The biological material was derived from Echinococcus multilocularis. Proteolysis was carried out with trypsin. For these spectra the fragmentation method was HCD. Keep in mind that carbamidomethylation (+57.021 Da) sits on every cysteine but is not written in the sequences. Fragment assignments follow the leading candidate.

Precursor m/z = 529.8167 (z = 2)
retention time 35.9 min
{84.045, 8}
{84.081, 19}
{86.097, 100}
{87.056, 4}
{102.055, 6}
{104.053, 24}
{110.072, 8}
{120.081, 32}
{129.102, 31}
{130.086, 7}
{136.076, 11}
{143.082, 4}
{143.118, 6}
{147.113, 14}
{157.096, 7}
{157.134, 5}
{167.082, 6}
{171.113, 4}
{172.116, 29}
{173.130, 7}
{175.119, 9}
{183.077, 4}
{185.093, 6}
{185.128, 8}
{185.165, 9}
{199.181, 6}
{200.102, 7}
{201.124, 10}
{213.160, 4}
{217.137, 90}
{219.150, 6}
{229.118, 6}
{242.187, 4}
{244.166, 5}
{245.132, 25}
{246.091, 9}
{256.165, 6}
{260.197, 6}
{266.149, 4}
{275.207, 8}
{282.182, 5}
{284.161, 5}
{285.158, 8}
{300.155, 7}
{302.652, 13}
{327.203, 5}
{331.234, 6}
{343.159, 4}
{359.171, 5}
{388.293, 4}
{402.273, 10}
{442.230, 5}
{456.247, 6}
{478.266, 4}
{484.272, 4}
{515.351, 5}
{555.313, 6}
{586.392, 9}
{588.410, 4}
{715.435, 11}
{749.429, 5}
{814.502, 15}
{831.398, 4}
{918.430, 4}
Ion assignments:
| m/z | ion |
|---|---|
| 147.113 | y1 |
| 260.197 | y2 |
| 331.234 | y3 |
| 402.273 | y4 |
| 515.351 | y5 |
| 586.392 | y6 |
| 715.435 | y7 |
| 814.502 | y8 |
| 245.132 | b2 |
| 129.102 | y1-H2O |
| 130.086 | y1-NH3 |
| 242.187 | y2-H2O |
| 217.137 | a2 |
| 143.082 | int AA |
| 157.134 | int AI-CO |
| 185.128 | int AI |
| 185.165 | int IV-CO |
| 201.124 | int VE-CO |
| 213.160 | int IV |
| 229.118 | int VE |
| 256.165 | int AIA |
| 300.155 | int VEA |
| 327.203 | int AIAA |
| 84.045 | imm(E-H2O) |
| 84.081 | imm(K-NH3) |
| 86.097 | imm(L/I) |
| 102.055 | imm(E) |
| 104.053 | imm(M) |
Top candidate: MIVEAIAALK [99%]
PTMs: none
Mass error: -1.6 ppm
Bonds covered: 8 of 9
Termini: one end was not made by the enzyme